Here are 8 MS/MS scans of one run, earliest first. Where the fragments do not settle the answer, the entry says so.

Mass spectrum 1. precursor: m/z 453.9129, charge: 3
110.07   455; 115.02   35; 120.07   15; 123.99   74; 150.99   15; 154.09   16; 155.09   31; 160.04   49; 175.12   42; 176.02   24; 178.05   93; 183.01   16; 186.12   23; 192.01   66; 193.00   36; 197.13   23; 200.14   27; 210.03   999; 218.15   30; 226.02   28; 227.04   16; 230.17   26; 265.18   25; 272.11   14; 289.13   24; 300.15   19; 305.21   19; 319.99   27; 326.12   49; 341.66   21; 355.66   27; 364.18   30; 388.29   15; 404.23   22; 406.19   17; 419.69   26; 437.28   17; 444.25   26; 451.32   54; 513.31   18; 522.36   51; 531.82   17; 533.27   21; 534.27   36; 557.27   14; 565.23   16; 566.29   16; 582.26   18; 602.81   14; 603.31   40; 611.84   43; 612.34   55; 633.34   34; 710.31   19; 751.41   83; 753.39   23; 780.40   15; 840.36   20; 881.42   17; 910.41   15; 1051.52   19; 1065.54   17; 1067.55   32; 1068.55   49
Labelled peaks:
110.07,imm. H
612.34,y7^2 iso1
451.32,y1
522.36,y2
611.84,y7^2
355.66,b5^2
419.69,b6^2
710.31,b5
305.21,intact tag
582.26,b4
531.82,y6^2
565.23,b4-NH3
Leading candidate: HC[Carbamidomethyl]RQQQAK[TMTpro]
Assignment confidence: 0.90
Alternative assignments: none close
Formula: C49[13C]7H95N19[15N]2O16S
Residues the ladder does not order: R3-Q4

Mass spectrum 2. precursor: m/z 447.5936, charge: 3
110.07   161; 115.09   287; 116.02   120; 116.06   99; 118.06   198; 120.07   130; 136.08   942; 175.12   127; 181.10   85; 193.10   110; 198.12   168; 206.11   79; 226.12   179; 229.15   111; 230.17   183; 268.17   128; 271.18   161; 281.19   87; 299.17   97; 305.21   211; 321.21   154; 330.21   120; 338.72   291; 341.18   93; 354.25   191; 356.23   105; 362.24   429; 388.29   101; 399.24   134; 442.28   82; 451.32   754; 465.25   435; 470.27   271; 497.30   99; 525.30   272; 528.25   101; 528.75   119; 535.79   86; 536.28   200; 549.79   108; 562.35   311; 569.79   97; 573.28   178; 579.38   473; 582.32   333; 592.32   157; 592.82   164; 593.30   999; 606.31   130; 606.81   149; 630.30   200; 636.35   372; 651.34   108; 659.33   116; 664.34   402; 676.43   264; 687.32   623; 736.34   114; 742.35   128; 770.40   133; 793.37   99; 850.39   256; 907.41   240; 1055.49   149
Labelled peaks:
593.30,b3
451.32,y1
579.38,y2
465.25,b1
664.34,b4
636.35,a4
562.35,y2-NH3
338.72,y3^2
676.43,y3
305.21,intact tag
536.28,b2
226.12,int GAP
330.21,y3-NH3^2
Leading candidate: [TMTpro]-C[Carbamidomethyl]AGAPQK[TMTpro] with an M+1 precursor
Assignment confidence: 0.99
Alternative assignments: none close
Formula: C45[13C]14H100N12[15N]4O16S
Residues the ladder does not order: none

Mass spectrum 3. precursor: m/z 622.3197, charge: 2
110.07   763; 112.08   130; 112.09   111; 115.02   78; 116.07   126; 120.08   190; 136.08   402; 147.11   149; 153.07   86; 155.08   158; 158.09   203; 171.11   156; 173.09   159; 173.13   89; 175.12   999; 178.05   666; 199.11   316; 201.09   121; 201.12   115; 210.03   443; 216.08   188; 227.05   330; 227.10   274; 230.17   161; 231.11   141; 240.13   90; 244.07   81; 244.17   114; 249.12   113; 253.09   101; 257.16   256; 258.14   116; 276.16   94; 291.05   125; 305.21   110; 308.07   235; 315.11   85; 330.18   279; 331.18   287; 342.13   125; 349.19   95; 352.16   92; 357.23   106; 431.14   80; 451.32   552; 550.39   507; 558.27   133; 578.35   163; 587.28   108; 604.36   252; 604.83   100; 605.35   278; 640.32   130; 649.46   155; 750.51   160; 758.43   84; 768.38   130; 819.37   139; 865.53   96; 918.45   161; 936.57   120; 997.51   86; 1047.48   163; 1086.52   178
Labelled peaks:
451.32,y1
550.39,y2
308.07,b2
750.51,y4
649.46,y3
936.57,y6
305.21,intact tag
865.53,y5
315.11,b3-CH4SO
244.07,b2-CH4SO
Leading candidate: C[Carbamidomethyl]M[Oxidation]ADTVVK[TMTpro]
Assignment confidence: 0.90
Alternative assignments: none close
Formula: C45[13C]7H91N11[15N]2O17S2
Residues the ladder does not order: C1-M2

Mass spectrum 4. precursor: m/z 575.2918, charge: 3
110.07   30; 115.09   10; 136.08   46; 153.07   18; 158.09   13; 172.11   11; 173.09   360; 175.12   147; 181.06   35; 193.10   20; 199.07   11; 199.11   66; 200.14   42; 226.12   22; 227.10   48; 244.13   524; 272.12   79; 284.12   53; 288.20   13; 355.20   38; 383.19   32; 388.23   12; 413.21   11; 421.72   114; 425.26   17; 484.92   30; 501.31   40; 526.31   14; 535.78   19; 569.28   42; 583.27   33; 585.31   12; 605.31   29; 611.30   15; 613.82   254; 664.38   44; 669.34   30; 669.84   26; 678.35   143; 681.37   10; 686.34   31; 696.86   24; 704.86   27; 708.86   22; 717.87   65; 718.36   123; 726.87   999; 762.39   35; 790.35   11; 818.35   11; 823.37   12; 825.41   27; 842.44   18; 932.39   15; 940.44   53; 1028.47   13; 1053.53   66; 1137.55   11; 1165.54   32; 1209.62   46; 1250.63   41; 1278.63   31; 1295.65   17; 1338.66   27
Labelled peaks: nothing assigned
Leading candidate: no peptide assigned

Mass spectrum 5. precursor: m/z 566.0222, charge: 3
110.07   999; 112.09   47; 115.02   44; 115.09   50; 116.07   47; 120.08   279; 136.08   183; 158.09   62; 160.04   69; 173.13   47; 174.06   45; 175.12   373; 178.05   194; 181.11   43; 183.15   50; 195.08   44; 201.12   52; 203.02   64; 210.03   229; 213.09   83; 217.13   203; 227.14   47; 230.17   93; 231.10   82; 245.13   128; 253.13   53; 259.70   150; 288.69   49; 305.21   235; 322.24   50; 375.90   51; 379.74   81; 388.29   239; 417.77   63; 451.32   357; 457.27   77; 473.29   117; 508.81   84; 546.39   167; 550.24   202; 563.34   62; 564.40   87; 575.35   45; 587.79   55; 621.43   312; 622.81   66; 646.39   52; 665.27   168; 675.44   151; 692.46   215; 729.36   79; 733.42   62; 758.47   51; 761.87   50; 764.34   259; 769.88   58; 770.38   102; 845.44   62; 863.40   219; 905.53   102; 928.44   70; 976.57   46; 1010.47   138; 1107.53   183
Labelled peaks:
451.32,y1
621.43,y3
305.21,intact tag
692.46,y4
546.39,b2
675.44,b3
905.53,b5
564.40,y2
379.74,b4-H2O^2
758.47,b4-H2O
Leading candidate: K[TMTpro]IETEVAGLK[TMTpro]
Assignment confidence: 0.95
Alternative assignments: none close
Formula: C64[13C]14H136N14[15N]4O22
Residues the ladder does not order: K1-I2, T4-E5

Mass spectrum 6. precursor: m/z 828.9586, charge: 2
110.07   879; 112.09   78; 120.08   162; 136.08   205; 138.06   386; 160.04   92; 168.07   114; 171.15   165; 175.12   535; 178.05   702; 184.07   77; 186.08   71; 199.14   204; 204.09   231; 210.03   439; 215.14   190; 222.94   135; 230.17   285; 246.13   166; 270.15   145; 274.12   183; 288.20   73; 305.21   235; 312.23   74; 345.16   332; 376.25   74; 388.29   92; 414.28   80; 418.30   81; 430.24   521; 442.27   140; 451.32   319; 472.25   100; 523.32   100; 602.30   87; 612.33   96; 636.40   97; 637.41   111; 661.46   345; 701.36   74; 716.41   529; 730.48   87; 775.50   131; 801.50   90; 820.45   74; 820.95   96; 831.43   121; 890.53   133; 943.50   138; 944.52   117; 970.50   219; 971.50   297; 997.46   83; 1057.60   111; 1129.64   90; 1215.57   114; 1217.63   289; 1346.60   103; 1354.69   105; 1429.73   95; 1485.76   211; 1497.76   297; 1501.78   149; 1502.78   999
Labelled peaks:
110.07,imm. H
661.46,y3
345.16,b3
451.32,y1
305.21,intact tag
274.12,b2
246.13,a2
890.53,y5
775.50,y4
Leading candidate: C[Carbamidomethyl]LALATHDNPLK[TMTpro]
Assignment confidence: 0.80
Alternative assignments: none of these, 0.20

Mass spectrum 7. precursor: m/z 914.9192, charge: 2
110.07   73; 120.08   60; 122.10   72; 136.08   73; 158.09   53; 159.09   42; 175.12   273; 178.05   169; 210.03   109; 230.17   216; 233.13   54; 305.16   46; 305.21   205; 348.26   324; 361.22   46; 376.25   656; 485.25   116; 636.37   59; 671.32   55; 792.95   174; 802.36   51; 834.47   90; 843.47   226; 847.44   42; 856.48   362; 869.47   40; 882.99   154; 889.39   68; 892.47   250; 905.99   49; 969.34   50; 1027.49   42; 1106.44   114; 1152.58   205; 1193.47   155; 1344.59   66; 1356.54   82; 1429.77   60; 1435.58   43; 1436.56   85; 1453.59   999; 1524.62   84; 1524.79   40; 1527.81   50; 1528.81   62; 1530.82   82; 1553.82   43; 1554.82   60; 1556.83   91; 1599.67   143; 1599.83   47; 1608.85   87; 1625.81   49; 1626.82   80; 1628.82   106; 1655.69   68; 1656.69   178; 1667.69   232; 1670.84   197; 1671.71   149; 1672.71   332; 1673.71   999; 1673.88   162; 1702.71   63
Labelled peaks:
1453.59,y12
376.25,b1
348.26,a1
175.12,y1
305.21,intact tag
1193.47,y10
485.25,y3
1106.44,y9
1436.56,y12-NH3
1356.54,y11
136.08,imm. Y
889.39,y7
1344.59,b10
120.08,imm. F
636.37,b3
671.32,y5
158.09,y1-NH3
802.36,y6
305.16,y2-NH3
1435.58,y12-H2O
1027.49,b7
Leading candidate: [TMTpro]-APYSGC[Carbamidomethyl]SMGEYFR
Assignment confidence: 0.99
Alternative assignments: none close
Formula: C74[13C]7H118N18[15N]2O24S2
Cleavage: one end was not made by the enzyme
Residues the ladder does not order: G5-C6, G9-E10, Y11-F12

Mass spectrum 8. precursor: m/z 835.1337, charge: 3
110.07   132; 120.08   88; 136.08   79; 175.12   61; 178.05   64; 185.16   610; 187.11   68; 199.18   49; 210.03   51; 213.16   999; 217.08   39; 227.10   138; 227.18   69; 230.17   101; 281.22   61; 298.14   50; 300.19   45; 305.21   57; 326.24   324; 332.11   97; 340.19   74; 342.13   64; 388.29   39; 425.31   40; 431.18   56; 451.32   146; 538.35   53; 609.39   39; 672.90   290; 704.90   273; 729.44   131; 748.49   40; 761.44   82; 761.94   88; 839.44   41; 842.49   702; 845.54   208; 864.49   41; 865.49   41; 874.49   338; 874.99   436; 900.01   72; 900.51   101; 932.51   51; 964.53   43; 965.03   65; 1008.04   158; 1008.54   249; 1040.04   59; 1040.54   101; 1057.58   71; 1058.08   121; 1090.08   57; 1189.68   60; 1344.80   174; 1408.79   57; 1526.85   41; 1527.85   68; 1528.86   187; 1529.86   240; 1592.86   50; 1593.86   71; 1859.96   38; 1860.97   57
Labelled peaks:
213.16,b2
842.49,y12-CH4SO^2
185.16,a2
874.99,y12^2 iso1
874.49,y12^2
326.24,b3
672.90,y9-CH4SO^2
704.90,y9^2
1008.54,y15-CH4SO^2 iso1
845.54,y5
1344.80,y9-CH4SO
1008.04,y15-CH4SO^2
451.32,y1
729.44,y10-CH4SO^2
1040.54,y15^2 iso1
332.11,int SED
761.94,y10^2 iso1
761.44,y10^2
136.08,imm. Y
340.19,int PEL
342.13,int EDP
1040.04,y15^2
305.21,intact tag
1408.79,y9
431.18,int VSED
538.35,y2
300.19,int IVS
425.31,b4
748.49,y4
Leading candidate: VLIVSEDPELPYM[Oxidation]RPPLSK[TMTpro]
Assignment confidence: 0.90
Alternative assignments: VLIVSEDPELP[Oxidation]YMRPPLSK[TMTpro], 0.05
Positional isomers that this scan does not fully resolve.
Formula: C108[13C]7H188N24[15N]2O33S
Residues the ladder does not order: V1-L2, S5-D7, P8-E9, P11-R14, P16-L17

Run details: Species listed for the study: Acyrthosiphon pisum and Mus musculus. The study introduces SDC-ACE, an enrichment method for S-palmitoylated peptides based on their co-precipitation with sodium deoxycholate under acidic conditions. It is applied to mouse brain, to six mouse tissues compared by TMTpro labelling, and to brains of diabetic db/db mice versus wild type. Carbonate membrane enrichment, NEM blocking of free cysteines, Lys-C/trypsin digestion, TMTpro labelling, SDC acid precipitation, DTT de-palmitoylation and iodoacetamide alkylation, high-pH RP fractionation into 20 fractions; nanoLC C18, Orbitrap Exploris 480, HCD. Experimental condition: material: tissue membrane protein fraction (pooled TMT mix of six tissues); tmt channels: kidney, heart, brain, liver, brown adipose tissue, white adipose tissue (2 replicates each), tissue mixture; extract: SDC-ACE enriched de-palmitoylated peptides; method: TMTpro labelling, high pH RP fractionation, Orbitrap Exploris 480, HCD; fraction: high pH fraction 04. The proteins had been digested by trypsin. How were the ions fragmented? By HCD.